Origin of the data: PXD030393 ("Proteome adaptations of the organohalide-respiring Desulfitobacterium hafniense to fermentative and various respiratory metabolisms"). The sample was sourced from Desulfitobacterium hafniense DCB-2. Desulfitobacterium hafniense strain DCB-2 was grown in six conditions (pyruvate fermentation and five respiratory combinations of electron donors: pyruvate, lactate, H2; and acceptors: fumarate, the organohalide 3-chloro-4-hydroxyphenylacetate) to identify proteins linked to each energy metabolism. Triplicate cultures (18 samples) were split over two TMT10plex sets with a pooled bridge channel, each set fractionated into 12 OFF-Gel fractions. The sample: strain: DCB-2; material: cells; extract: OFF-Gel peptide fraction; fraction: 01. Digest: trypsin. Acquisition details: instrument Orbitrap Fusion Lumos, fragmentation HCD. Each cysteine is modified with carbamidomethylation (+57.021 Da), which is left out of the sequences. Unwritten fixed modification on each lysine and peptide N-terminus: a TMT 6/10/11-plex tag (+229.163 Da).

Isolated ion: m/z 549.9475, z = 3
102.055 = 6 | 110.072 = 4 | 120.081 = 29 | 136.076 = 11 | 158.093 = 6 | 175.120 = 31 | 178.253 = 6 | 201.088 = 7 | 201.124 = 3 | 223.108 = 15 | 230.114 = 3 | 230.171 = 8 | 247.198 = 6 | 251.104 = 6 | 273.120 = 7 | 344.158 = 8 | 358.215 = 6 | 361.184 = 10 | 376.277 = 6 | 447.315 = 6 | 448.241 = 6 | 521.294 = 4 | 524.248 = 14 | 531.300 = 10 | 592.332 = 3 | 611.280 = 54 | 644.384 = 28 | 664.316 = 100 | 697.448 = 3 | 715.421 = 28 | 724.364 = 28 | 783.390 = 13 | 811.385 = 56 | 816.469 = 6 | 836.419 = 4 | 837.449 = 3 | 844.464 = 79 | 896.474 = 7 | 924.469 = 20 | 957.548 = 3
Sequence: W(+31.99)TDFLISYADR, probability 90%
PTMs: dioxidation on W1
Formula: C73[13C]4H111N16[15N]O23
Mass error: +3.8 ppm
Matched intensity: 67%
Bond coverage: 8 of 10
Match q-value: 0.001
Protein: Peptidoglycan-binding LysM (Dhaf_2273, B8FSU3)
Residues: 180-190
Protein's organism: Desulfitobacterium hafniense
Neutral mass: 1646.821 Da
Peak labels:
102.055 = 6 = ? | 110.072 = 4 = ? | 120.081 = 29 = F immonium | 136.076 = 11 = Y immonium | 158.093 = 6 = y1-NH3+ | 175.120 = 31 = y1+ | 178.253 = 6 = ? | 201.088 = 7 = ? | 201.124 = 3 = int. IS | 223.108 = 15 = int. SY-CO | 230.114 = 3 = ? | 230.171 = 8 = tag ion | 247.198 = 6 = ? | 251.104 = 6 = int. SY | 273.120 = 7 = y2-NH3+ | 344.158 = 8 = y3-NH3+ | 358.215 = 6 = ? | 361.184 = 10 = y3+ | 376.277 = 6 = ? | 447.315 = 6 = ? | 448.241 = 6 = b1+ | 521.294 = 4 = a2+ | 524.248 = 14 = y4+ | 531.300 = 10 = ? | 592.332 = 3 = ? | 611.280 = 54 = y5+ | 644.384 = 28 = ? | 664.316 = 100 = b3+ | 697.448 = 3 = ? | 715.421 = 28 = ? | 724.364 = 28 = y6+ | 783.390 = 13 = a4+ | 811.385 = 56 = b4+ | 816.469 = 6 = ? | 836.419 = 4 = ? | 837.449 = 3 = y7+ | 844.464 = 79 = ? | 896.474 = 7 = a5+ | 924.469 = 20 = b5+ | 957.548 = 3 = ?